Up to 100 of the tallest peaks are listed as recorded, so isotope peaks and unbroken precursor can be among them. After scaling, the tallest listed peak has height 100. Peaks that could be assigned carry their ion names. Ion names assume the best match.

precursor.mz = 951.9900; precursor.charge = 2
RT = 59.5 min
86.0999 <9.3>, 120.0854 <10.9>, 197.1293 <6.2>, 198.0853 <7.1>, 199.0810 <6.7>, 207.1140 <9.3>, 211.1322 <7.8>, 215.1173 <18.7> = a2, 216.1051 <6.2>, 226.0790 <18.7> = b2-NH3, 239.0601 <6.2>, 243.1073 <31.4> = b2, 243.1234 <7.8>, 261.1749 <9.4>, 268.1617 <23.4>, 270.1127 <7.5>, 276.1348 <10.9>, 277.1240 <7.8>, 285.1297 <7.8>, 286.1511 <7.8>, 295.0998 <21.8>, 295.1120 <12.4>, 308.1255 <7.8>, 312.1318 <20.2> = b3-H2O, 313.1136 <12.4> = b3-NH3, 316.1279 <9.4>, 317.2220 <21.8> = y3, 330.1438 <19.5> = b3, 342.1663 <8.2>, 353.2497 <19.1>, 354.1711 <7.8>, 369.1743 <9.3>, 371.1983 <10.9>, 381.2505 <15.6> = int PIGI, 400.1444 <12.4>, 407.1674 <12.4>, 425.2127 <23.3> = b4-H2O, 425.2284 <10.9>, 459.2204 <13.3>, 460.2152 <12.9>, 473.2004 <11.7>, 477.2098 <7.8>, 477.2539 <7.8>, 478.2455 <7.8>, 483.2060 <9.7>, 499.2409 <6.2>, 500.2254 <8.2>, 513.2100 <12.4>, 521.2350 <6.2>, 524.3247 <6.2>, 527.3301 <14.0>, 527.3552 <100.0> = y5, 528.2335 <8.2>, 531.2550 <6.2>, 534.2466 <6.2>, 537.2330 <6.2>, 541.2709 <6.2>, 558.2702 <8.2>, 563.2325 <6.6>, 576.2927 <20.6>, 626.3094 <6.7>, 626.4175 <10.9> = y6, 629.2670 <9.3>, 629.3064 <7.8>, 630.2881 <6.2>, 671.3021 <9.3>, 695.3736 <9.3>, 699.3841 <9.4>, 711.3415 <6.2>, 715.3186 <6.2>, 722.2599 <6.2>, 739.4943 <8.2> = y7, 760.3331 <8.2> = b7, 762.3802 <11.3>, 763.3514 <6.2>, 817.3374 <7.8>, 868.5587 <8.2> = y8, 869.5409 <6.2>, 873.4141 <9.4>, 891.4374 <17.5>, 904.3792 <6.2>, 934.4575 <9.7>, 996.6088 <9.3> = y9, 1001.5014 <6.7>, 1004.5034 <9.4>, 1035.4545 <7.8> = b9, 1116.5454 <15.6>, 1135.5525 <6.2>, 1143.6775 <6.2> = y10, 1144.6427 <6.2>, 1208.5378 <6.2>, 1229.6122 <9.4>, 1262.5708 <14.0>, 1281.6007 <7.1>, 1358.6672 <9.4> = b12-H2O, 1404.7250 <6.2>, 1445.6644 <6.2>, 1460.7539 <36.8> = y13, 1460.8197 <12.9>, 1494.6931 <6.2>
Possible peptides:
- [Carbamidomethyl]-NASIGEMFQELVPIGIK - 75%
- something else - 25%
Observed mass: 1901.965 Da

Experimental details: Sample details: organism: Helicobacter pylori. The digesting enzyme was trypsin.